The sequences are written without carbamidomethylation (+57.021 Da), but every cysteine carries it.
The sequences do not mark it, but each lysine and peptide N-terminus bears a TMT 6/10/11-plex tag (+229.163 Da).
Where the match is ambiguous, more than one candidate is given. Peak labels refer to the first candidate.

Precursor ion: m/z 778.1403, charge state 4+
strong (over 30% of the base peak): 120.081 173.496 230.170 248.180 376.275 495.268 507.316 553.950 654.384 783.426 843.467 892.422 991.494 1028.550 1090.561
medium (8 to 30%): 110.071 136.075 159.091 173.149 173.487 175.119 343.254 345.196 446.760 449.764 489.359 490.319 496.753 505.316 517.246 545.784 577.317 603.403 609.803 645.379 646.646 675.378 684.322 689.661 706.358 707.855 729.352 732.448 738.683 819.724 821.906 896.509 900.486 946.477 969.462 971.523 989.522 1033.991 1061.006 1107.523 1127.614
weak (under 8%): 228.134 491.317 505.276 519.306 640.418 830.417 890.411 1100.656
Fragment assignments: [(376.275, "y1+ +K"), (507.316, "y2+ +M"), (654.384, "y3+ +F"), (783.426, "y4+ +E"), (896.509, "y5+ +L"), (946.477, "y13++"), (1061.006, "y15++ +ND"), (345.196, "b1+ +D"), (517.246, "b3+ +GD"), (989.522, "b5+ +KN[Deamidated]"), (495.268, "b5++"), (609.803, "b7++ +ND"), (830.417, "b11++"), (553.950, "b11+++"), (969.462, "b13++ +YD"), (646.646, "b13+++"), (1033.991, "b14++ +E"), (689.661, "b14+++"), (1107.523, "b15++ +F"), (738.683, "b15+++"), (971.523, "b5-H2O+"), (707.855, "b9-NH3++"), (821.906, "b11-NH3++"), (120.081, "imm F"), (136.075, "imm Y"), (230.170, "tag ion")]
Top candidate: DGDKN[Deamidated]NDGRIDYDEFLEFMK
Confidence: 0.98
Close rivals: none
Elemental formula: C128[13C]12H212N29[15N]3O45S
Calculated monoisotopic mass: 3108.5319 Da
Precursor mass error: +0.1 ppm
Protein match: Troponin C, slow skeletal and cardiac muscles (TNNC1, P63317)
Location: 139-158
Protein's organism: Sus scrofa

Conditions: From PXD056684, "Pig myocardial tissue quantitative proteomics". The sample is from Sus scrofa domesticus. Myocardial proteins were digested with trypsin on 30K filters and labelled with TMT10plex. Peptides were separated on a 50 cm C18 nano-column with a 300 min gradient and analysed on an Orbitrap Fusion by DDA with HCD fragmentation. Sample conditions: strain: Large White; material: myocardial tissue. The protease used was trypsin. Spectra were acquired by HCD fragmentation; the instrument was Orbitrap Fusion.